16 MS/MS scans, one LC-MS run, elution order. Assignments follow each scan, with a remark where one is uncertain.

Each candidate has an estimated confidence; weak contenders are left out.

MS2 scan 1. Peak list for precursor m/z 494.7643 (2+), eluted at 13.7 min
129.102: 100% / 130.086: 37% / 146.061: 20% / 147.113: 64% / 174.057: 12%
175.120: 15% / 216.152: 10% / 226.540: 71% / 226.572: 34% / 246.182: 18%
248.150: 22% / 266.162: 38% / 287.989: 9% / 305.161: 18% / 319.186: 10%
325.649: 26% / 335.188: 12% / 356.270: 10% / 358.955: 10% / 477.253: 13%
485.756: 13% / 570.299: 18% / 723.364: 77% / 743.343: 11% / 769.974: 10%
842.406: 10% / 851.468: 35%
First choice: HKAESW(+3.99)VK [0.85]
Ion assignments: 129.10 is y1-18, 130.09 is y1-17, 147.11 is y1, 246.18 is y2, 248.15 is b2-18, 266.16 is b2, 319.19 is b3-18, 485.76 is precursor-18(2+), 723.36 is y6, 743.34 is b6, 842.41 is b7, 851.47 is y7

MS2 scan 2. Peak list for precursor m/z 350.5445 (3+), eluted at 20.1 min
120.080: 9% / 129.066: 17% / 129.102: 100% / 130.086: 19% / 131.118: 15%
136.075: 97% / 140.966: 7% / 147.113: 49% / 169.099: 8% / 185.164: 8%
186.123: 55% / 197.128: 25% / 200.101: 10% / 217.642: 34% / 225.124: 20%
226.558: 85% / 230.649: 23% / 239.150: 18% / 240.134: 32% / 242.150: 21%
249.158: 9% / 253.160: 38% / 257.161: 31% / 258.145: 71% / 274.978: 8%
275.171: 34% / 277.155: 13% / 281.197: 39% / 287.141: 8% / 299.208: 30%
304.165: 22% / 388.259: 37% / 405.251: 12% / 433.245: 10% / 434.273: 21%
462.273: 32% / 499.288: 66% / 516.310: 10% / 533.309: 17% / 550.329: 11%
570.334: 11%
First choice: GKLYAQIQK with an M+1 precursor [0.99]
Ion assignments: 129.10 is y1-18, 130.09 is y1-17, 136.08 is imm. Y, 147.11 is y1, 169.10 is b2-17, 186.12 is b2, 200.10 is AQ internal, 242.15 is QI internal, 249.16 is LY-28 internal, 257.16 is y2-18, 258.15 is y2-17, 275.17 is y2, 277.16 is LY internal, 281.20 is b3-18, 299.21 is b3, 388.26 is y3, 405.25 is KLY internal, 434.27 is a4, 462.27 is b4, 499.29 is y4-17, 516.31 is y4, 533.31 is b5, 570.33 is y5-17

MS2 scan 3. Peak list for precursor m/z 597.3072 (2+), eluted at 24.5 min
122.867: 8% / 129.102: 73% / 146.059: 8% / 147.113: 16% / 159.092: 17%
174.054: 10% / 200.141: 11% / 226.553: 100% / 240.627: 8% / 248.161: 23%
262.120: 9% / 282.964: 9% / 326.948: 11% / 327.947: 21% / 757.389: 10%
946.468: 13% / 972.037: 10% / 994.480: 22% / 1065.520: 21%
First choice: KAW(+3.99)NGQAWTK [0.20] / KAWNGQAW(+3.99)TK [0.20]
The peaks do not settle the modification site.
Ion assignments for the first candidate: 129.10 is y1-18, 147.11 is y1, 159.09 is imm. W, 200.14 is b2, 248.16 is y2, 946.47 is b8, 994.48 is y8, 1065.52 is y9

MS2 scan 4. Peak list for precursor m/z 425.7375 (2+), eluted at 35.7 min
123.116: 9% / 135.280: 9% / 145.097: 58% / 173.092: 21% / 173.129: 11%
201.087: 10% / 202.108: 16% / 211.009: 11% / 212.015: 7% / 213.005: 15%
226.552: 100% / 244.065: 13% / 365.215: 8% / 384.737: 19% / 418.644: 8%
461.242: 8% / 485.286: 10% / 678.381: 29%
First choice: TAAELFAK [0.35]
Ion assignments: 145.10 is a2, 173.09 is b2, 365.22 is y3, 461.24 is AELF internal, 678.38 is y6

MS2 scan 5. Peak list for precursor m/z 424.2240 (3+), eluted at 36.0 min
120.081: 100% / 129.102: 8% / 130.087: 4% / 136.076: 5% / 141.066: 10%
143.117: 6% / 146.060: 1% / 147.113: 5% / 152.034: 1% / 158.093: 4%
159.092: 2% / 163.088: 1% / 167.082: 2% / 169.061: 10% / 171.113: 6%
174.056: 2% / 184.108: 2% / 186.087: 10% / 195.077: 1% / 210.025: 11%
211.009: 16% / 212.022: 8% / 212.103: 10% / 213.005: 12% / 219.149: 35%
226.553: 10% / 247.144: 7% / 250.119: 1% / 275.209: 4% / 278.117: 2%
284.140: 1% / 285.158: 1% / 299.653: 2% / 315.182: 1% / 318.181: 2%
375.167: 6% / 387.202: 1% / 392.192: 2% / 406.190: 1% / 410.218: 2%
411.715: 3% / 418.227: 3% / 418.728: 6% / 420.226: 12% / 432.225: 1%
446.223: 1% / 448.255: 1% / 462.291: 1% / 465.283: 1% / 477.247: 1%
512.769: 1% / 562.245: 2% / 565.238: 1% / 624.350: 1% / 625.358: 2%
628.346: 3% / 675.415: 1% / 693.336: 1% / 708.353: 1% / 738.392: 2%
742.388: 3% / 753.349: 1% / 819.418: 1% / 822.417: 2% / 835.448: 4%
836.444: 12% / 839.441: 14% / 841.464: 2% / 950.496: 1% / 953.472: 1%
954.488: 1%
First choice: FVANPNYW(+3.99)KK [0.90]
Ion assignments: 120.08 is imm. F, 129.10 is y1-18, 130.09 is y1-17, 136.08 is imm. Y, 143.12 is VA-28 internal, 147.11 is y1, 158.09 is AN-28 internal, 159.09 is imm. W, 171.11 is VA internal, 184.11 is NP-28 internal, 186.09 is AN internal, 212.10 is NP internal, 219.15 is a2, 247.14 is b2, 275.21 is y2, 285.16 is VAN internal, 318.18 is b3, 375.17 is PNY internal, 411.72 is y6-17(2+), 420.23 is y6(2+), 432.23 is b4, 448.26 is y3-17, 465.28 is y3, 477.25 is y7(2+), 512.77 is y8(2+), 565.24 is PNYW(+3.99) internal, 628.35 is y4, 693.34 is PNYW(+3.99)K internal, 742.39 is y5, 822.42 is y6-17, 839.44 is y6

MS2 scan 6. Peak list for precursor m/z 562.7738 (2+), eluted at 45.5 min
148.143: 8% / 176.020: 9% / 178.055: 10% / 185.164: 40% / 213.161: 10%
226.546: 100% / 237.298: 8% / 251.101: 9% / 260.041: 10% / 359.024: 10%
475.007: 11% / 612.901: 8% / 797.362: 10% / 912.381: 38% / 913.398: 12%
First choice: VIDQMESFR [0.70]
Ion assignments: 185.16 is a2, 213.16 is b2, 797.36 is y6, 912.38 is y7

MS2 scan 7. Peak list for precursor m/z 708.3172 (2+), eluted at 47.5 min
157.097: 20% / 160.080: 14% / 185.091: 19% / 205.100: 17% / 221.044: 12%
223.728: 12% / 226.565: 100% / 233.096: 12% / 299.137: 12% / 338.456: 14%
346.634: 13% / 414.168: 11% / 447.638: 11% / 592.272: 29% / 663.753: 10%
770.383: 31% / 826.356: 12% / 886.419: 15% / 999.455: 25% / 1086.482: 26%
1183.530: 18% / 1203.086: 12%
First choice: MTPSNN(+0.98)GFNASFK [0.80] / MTPSN(+0.98)NGFNASFK [0.10]
The peaks do not settle the modification site.
Ion assignments for the first candidate: 205.10 is a2, 233.10 is b2, 299.14 is PSN internal, 592.27 is y11(2+), 770.38 is y7, 999.46 is y9, 1086.48 is y10, 1183.53 is y11

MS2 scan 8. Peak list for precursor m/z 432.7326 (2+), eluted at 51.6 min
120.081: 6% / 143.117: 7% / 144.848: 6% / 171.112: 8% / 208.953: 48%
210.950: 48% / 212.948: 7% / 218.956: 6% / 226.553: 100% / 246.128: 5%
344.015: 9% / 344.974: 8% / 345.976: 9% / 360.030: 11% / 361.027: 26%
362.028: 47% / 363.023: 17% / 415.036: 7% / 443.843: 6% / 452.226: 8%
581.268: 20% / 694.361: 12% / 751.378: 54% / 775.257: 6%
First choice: IGIEW(+3.99)SR [0.85]
Ion assignments: 143.12 is a2, 171.11 is b2, 452.23 is y3, 581.27 is y4, 694.36 is y5, 751.38 is y6

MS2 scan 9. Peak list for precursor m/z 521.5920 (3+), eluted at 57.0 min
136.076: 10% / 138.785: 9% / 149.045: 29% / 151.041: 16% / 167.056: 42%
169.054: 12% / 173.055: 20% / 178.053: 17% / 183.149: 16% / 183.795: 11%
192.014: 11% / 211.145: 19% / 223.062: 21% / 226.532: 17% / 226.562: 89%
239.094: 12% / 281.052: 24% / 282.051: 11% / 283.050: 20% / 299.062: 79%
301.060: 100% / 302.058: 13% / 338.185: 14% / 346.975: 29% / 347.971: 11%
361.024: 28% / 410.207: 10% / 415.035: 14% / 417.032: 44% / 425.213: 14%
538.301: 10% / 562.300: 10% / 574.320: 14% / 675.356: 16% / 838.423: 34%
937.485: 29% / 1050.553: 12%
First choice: N(+0.98)GENPLVYHIYSR [0.85]
Ion assignments: 136.08 is imm. Y, 173.06 is b2, 338.19 is y5(2+), 425.21 is y3, 538.30 is y4, 574.32 is y9(2+), 675.36 is y5, 838.42 is y6, 937.49 is y7, 1050.55 is y8

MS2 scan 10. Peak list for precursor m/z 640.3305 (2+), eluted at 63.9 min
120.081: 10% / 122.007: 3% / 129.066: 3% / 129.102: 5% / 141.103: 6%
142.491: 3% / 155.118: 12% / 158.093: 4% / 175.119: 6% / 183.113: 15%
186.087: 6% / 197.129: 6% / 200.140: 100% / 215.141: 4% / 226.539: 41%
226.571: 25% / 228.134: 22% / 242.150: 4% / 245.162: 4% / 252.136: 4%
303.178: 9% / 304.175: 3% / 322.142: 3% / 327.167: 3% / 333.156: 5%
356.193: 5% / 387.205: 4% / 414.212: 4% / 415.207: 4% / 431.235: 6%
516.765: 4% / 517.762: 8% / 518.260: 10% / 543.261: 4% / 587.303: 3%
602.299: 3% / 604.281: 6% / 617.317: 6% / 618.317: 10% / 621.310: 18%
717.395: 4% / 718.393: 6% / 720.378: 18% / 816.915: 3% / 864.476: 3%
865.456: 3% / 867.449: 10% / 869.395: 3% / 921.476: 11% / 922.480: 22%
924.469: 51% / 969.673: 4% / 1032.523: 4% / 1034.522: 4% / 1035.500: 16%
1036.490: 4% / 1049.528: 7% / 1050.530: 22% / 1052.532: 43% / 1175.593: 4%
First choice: NIQGFVW(+3.99)QGAR [0.90]
Ion assignments: 120.08 is imm. F, 129.07 is GA internal, 158.09 is y1-17, 175.12 is y1, 186.09 is QG internal, 200.14 is a2, 228.13 is b2, 242.15 is IQ internal, 303.18 is y3, 333.16 is QGF internal, 356.19 is b3, 414.21 is y4-17, 431.24 is y4, 543.26 is b5-17, 604.28 is y5-17, 621.31 is y5, 720.38 is y6, 867.45 is y7, 924.47 is y8, 1035.50 is y9-17, 1052.53 is y9

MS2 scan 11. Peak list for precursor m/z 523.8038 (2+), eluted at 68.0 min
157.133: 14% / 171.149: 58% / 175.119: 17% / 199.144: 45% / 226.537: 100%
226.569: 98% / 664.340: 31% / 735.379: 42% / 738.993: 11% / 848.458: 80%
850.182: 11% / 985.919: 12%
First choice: VVLAGW(+3.99)IER [0.85]
Ion assignments: 171.15 is a2, 175.12 is y1, 199.14 is b2, 664.34 is y5, 735.38 is y6, 848.46 is y7

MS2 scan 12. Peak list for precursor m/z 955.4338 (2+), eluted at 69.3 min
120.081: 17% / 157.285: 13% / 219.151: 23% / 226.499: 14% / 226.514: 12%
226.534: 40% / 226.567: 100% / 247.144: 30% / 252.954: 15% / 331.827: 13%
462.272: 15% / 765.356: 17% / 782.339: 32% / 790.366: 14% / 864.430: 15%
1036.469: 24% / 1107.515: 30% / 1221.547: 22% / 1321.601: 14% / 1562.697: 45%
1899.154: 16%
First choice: VFTPDENAGDVMGDISSR [0.90]
Ion assignments: 120.08 is imm. F, 219.15 is a2, 247.14 is b2, 462.27 is y4, 765.36 is y7, 864.43 is y8, 1036.47 is y10, 1107.52 is y11, 1221.55 is y12, 1562.70 is y15

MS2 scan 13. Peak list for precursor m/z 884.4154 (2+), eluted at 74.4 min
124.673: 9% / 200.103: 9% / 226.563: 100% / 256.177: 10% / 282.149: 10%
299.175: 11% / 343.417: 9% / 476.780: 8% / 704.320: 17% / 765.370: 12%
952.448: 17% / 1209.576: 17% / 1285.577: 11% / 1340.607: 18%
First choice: QAVEMSGLTFN(+0.98)GIEDR [0.80]
Ion assignments: 200.10 is b2, 282.15 is b3-17, 299.18 is b3, 704.32 is y6, 952.45 is y8, 1209.58 is y11, 1340.61 is y12

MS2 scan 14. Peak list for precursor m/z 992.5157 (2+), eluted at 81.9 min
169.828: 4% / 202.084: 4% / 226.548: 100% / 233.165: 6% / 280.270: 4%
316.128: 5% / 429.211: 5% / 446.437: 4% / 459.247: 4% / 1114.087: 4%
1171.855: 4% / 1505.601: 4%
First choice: NSNIEVVAINDLDKPETL [0.60]
Ion assignments: 202.08 is b2, 316.13 is b3, 429.21 is b4, 459.25 is y4

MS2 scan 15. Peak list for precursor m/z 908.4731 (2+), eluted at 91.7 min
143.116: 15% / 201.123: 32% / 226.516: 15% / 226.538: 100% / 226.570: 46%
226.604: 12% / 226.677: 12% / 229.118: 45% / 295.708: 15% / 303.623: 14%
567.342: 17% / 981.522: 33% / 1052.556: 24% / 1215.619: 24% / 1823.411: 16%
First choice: DIIGTTYAGIYDATLTK [0.90]
Ion assignments: 201.12 is a2, 229.12 is b2, 981.52 is y9, 1052.56 is y10, 1215.62 is y11

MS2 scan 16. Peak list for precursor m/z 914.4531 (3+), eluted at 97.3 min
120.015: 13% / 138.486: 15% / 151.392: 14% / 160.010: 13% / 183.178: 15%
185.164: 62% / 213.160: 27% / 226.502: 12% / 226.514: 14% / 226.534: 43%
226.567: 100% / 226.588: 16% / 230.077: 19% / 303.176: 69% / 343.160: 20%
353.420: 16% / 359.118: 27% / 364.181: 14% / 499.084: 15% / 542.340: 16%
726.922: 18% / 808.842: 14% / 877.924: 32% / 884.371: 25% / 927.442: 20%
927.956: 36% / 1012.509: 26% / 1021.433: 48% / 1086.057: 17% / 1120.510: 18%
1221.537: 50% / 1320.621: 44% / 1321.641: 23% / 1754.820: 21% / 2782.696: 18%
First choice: VLNDEFGIVTGYLVTVHSYTN(+0.98)DQR [0.90]
Ion assignments: 185.16 is a2, 213.16 is b2, 230.08 is ND internal, 303.18 is y2, 343.16 is LND internal, 359.12 is NDE internal, 877.92 is y15(2+), 884.37 is y7, 927.44 is y16(2+), 1012.51 is y18(2+), 1021.43 is y8, 1086.06 is y19(2+), 1120.51 is y9, 1221.54 is y10, 1320.62 is y11, 1321.64 is y23(2+), 1754.82 is y15

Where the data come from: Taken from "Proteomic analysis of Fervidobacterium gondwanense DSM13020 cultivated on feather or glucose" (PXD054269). Species of origin: Fervidobacterium gondwanense DSM 13020. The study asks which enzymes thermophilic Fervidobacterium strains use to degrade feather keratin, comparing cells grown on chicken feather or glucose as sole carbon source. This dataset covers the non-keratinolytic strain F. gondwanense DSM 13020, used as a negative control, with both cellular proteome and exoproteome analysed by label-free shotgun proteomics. Proteins extracted by bead-beating, short SDS-PAGE migration, single band excised, cysteine alkylation, trypsin digestion; peptides analysed on Orbitrap Exploris 480 in data-dependent mode; spectral counting quantification. The digestion used trypsin. The mass spectrometer used for acquisition was Orbitrap Exploris 480.